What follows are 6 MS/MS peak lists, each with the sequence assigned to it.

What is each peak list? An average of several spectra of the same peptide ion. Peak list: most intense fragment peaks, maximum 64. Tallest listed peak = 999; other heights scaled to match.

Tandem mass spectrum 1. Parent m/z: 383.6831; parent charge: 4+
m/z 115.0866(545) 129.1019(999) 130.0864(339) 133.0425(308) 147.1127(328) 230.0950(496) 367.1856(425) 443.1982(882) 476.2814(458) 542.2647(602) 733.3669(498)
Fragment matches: y1 +K (147.1127), y5 (476.2814), y7 +PC(+57.02) (733.3669), y7^2 (367.1856), b5 (542.2647), y1-NH3 (130.0864), a2 (129.1019), internal-GRND (443.1982), imm C(cam) (133.0425)
Likeliest peptide: VGRNDPC(+57.02)PC(+57.02)GSGKK
ID confidence: 0.90
Next best: none

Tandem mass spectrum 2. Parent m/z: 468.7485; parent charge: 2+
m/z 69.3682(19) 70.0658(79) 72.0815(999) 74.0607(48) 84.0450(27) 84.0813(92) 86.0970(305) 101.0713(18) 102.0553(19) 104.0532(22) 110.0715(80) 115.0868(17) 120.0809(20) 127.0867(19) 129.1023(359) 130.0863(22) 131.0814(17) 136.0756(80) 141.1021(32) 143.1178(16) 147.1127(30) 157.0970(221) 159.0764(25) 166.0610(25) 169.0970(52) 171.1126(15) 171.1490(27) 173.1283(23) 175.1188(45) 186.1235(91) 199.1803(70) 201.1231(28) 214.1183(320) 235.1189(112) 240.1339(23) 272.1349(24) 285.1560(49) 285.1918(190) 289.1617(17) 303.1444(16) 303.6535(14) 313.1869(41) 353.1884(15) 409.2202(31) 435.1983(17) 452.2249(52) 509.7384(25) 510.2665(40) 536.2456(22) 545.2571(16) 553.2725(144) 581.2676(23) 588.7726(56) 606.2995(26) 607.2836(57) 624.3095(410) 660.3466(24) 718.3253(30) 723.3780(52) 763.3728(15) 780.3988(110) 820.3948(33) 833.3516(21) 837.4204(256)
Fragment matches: y2 +RN (289.1617), y3 +Y (452.2249), y4 +T (553.2725), y5 +A (624.3095), y6 +V (723.3780), y7 +G (780.3988), y8 +G (837.4204), b2 +VG (157.0970), b3 +G (214.1183), b4 +V (313.1869), y2-NH3 (272.1349), y3-NH3 (435.1983), y4-NH3 (536.2456), y5-H2O (606.2995), y5-NH3 (607.2836), y5-H2O^2 (303.6535), y6-H2O^2 (353.1884), y7-NH3 (763.3728), y8-NH3 (820.3948), a2 (129.1023), a3 (186.1235), a4 (285.1918), internal-VA-CO (143.1178), internal-VA (171.1126), internal-GGVA (285.1560), imm V (72.0815), imm T (74.0607), imm Y (136.0756)
Likeliest peptide: VGGVATYRN
ID confidence: 0.99
Next best: none

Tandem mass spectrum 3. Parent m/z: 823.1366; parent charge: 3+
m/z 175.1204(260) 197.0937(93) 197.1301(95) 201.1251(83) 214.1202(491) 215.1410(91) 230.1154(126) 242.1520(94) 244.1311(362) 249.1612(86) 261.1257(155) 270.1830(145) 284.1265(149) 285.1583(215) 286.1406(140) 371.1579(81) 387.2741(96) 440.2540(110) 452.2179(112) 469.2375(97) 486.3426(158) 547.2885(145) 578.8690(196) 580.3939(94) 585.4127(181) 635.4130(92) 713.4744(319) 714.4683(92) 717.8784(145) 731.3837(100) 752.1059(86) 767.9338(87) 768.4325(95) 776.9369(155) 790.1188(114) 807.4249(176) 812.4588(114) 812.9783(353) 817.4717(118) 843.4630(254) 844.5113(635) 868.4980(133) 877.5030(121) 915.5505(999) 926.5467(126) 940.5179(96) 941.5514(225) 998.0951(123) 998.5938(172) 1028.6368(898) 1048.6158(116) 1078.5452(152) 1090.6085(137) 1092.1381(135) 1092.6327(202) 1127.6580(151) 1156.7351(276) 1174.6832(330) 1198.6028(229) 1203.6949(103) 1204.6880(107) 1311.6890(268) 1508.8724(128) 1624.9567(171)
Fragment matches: y1 +R (175.1204), y3 +VL (387.2741), y4 +V (486.3426), y5 +V (585.4127), y6 +Q (713.4744), y7 +M (844.5113), y8 +A (915.5505), y9 +L (1028.6368), y10 +K (1156.7351), y10^2 (578.8690), y11^2 +I (635.4130), y14 +PEE (1624.9567), y14^2 (812.9783), y15^2 +E (877.5030), y16^2 +K (941.5514), y17^2 +L (998.0951), y18^2 +T (1048.6158), y19^2 +S (1092.1381), y20^2 +A (1127.6580), y20^3 (752.1059), y21^3 +N (790.1188), b2 +VN (214.1202), b3 +A (285.1583), b8 (843.4630), b9 +P (940.5179), b11 +EE (1198.6028), b12 +I (1311.6890), b14^2 +KL (776.9369), b15^2 +A (812.4588), b20^2 (1090.6085), y15-H2O^2 (868.4980), b2-NH3 (197.0937), b14-H2O^2 (767.9338), b14-NH3^2 (768.4325), parent-NH3^3 (817.4717), internal-TL-H2O (197.1301), internal-TL (215.1410), internal-PEEI (469.2375), y6 iso1 (714.4683), y17^2 iso1 (998.5938), y19^2 iso1 (1092.6327)
Likeliest peptide: VNASTLKEPEEIKLAMQVVVLR
ID confidence: 0.99
Next best: none

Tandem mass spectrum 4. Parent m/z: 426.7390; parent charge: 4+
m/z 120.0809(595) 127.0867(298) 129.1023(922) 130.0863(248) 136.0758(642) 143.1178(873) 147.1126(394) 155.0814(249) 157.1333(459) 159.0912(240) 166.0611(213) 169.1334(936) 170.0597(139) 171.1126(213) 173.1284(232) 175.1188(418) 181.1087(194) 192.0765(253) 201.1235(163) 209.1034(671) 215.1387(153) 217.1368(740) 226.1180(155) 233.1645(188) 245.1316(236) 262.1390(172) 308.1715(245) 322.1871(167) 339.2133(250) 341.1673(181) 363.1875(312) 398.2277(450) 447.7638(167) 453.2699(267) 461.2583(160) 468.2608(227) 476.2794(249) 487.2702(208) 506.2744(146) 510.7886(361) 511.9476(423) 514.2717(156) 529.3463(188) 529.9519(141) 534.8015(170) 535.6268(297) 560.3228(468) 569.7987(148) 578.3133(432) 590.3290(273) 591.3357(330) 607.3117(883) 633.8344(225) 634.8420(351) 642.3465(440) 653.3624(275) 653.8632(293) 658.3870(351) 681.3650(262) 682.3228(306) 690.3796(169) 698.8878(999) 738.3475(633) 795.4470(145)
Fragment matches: y1 +K (147.1126), y5^2 (339.2133), y7^2 +ID (453.2699), y8^2 +Y (534.8015), y9^2 +S (578.3133), y10^2 +Q (642.3465), y11^2 +L (698.8878), y12^3 +H (511.9476), y13^3 +A (535.6268), b2 +VA (171.1126), b3 +H (308.1715), y1-H2O (129.1023), y1-NH3 (130.0863), y2-NH3 (201.1235), y9-NH3^2 (569.7987), y10-NH3^2 (633.8344), y11-NH3^2 (690.3796), a2 (143.1178), internal-AHL (322.1871), imm F (120.0809), imm Y (136.0758)
Likeliest peptide: VAHLQSYIDRFRAK
ID confidence: 0.99
Next best: none

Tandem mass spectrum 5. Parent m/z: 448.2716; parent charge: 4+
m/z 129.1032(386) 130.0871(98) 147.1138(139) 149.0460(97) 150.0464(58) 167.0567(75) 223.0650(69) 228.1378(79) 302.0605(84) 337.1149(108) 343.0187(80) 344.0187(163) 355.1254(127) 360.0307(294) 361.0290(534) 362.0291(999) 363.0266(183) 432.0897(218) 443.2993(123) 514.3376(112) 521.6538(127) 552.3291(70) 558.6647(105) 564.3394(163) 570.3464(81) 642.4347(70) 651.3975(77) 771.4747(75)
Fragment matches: y1 +K (147.1138), y4 +PAK (443.2993), y5 +A (514.3376), y6 +K (642.4347), y7 +E (771.4747), y11^2 (570.3464), y15^3 (521.6538), y16^3 +Q (564.3394), b2 +VQ (228.1378), b5 +ARP (552.3291), b6 +V (651.3975), y1-H2O (129.1032), y1-NH3 (130.0871)
Likeliest peptide: VQARPVPSALEKAPAKK
ID confidence: 0.99
Next best: none

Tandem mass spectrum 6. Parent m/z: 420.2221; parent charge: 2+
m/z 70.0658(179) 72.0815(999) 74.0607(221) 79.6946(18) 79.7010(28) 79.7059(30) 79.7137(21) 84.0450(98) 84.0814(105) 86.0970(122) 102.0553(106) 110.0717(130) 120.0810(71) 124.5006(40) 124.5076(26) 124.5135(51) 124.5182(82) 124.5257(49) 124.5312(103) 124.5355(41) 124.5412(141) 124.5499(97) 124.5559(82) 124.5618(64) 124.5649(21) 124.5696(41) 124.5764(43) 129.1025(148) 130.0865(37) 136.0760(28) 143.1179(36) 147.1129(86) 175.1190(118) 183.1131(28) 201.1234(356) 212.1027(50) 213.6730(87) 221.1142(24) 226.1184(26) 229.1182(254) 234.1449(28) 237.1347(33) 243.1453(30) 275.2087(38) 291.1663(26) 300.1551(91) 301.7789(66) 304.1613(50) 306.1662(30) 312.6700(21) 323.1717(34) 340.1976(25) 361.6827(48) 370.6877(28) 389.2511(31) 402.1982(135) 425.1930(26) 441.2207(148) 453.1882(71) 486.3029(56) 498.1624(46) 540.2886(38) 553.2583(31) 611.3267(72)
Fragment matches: y1 +R (175.1190), y2 +E (304.1613), y3 +H (441.2207), y4 +V (540.2886), y5 +A (611.3267), y5^2 (306.1662), y6^2 +E (370.6877), b2 +VE (229.1182), b3 +A (300.1551), y6-H2O^2 (361.6827), a2 (201.1234), internal-VH (237.1347), imm V (72.0815), imm E-H2O (84.0450), imm E (102.0553), imm H (110.0717)
Likeliest peptide: VEAVHER
ID confidence: 0.99
Next best: none

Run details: The sample was taken from Escherichia coli. Fragmentation mode: HCD.